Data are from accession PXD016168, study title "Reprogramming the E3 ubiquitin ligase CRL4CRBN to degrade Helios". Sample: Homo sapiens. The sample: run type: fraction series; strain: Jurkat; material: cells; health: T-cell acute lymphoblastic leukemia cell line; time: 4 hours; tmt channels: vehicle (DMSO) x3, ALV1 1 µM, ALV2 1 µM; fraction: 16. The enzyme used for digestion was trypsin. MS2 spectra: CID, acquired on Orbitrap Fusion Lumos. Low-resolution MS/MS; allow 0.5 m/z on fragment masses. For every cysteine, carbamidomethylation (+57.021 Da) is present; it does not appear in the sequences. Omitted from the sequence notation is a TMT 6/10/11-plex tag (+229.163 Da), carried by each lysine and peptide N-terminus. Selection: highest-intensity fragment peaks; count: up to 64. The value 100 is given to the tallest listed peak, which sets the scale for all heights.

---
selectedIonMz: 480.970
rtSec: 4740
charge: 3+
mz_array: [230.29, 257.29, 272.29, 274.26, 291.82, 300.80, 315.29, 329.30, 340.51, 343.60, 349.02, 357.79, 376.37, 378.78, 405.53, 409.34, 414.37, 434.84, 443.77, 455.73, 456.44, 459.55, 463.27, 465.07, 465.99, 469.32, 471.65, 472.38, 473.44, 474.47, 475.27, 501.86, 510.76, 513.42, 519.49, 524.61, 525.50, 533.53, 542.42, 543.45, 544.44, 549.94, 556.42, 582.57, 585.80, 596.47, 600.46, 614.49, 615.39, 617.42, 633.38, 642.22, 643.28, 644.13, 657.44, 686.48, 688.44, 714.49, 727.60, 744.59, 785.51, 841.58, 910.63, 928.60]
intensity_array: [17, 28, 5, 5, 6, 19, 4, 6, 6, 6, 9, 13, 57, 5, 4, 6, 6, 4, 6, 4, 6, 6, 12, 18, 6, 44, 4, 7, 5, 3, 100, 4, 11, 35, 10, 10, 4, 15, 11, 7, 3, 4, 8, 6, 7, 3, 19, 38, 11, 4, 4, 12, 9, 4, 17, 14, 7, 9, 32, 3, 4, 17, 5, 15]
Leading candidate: LLSALNSHK (very high, 99%)
Mods: only the fixed ones
Calculated monoisotopic mass: 1439.8866 Da
Explained intensity: 60%
Cleavages seen: 7 of 8
Protein's organism: Homo sapiens
Ion assignments:
376.37 y1
513.42 y2
257.29 y2++
600.46 y3
300.80 y3++
714.49 y4
357.79 y4++
414.37 y5++
549.94 y8++
456.44 b2
614.49 b4
727.60 b5
841.58 b6
928.60 b7
465.07 b7++
533.53 b8++
349.02 y4-H2O++
596.47 b4-H2O
910.63 b7-H2O
524.61 b8-H2O++
315.29 a1
475.27 precursor-H2O+++
615.39 b4 isotope